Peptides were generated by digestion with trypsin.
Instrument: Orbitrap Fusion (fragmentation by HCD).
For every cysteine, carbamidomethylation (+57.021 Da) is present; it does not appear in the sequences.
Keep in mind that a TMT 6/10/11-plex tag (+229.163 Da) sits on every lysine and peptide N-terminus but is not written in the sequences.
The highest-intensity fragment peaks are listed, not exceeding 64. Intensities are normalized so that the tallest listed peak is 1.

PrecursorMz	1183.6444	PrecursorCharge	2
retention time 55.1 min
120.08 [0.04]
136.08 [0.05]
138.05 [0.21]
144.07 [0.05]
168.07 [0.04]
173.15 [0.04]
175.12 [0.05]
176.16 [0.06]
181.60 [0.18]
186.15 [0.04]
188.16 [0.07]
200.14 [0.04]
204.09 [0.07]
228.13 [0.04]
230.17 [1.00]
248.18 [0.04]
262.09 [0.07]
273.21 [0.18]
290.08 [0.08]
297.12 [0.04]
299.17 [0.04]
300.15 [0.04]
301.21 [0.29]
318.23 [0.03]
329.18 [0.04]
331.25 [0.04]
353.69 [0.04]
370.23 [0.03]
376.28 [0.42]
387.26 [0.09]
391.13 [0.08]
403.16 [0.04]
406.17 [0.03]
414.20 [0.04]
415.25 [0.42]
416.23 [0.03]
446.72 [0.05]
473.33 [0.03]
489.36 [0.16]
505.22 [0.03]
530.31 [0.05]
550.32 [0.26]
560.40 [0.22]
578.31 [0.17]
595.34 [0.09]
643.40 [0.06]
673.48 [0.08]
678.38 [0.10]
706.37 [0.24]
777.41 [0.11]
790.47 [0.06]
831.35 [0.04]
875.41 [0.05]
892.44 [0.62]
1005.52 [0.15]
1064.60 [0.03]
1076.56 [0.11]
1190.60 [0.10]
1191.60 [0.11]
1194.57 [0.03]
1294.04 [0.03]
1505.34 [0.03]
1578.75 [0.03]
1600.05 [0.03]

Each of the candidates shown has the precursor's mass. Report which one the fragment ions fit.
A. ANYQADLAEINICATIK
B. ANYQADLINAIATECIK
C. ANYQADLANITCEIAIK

The peptide is ANYQADLANITCEIAIK (C).

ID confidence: secure
Ion assignments: 376.28 y(1); 489.36 y(2); 560.40 y(3); 673.48 y(4); 301.21 b(1); 415.25 b(2); 578.31 b(3); 706.37 b(4); 777.41 b(5); 892.44 b(6); 1005.52 b(7); 1076.56 b(8); 1190.60 b(9); 875.41 b(6)-NH3; 273.21 a(1); 387.26 a(2); 550.32 a(3); 678.38 a(4); 200.14 internal NI-CO; 228.13 internal NI; 262.09 internal TC; 290.08 internal CE; 299.17 internal LAN; 300.15 internal ADL; 329.18 internal NIT; 391.13 internal TCE; 403.16 internal CEI; 406.17 internal NYQ; 414.20 internal DLAN; 136.08 Imm-Y; 230.17 cleaved tag; 1191.60 b(9) isotope